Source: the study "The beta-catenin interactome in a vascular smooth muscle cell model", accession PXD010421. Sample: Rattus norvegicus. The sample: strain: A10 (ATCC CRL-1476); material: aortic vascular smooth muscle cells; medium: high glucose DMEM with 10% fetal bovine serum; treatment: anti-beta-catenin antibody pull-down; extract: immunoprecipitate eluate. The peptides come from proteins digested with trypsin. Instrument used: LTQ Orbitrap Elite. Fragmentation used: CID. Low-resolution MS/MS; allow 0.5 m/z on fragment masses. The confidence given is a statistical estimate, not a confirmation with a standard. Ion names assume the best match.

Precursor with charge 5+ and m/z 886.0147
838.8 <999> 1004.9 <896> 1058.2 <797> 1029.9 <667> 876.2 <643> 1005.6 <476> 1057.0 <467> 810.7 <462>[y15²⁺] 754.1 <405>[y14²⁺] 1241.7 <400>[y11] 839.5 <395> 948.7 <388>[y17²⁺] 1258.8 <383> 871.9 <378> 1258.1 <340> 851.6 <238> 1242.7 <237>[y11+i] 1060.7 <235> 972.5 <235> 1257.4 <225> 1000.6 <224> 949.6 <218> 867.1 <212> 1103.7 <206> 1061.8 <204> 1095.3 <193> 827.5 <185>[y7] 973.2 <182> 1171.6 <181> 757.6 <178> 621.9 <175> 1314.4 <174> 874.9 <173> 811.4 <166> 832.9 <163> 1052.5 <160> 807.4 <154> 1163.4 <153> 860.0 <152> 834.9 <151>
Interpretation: QALVEFEDVLGAC[Carbamidomethyl]NAVNYAADNQIYIAGHPAFVNYSTSQK and a calcium ion in place of two protons (+37.947 Da), position not fixed by the fragments
Conf.: 0.40
Measured neutral mass: 4425.037 Da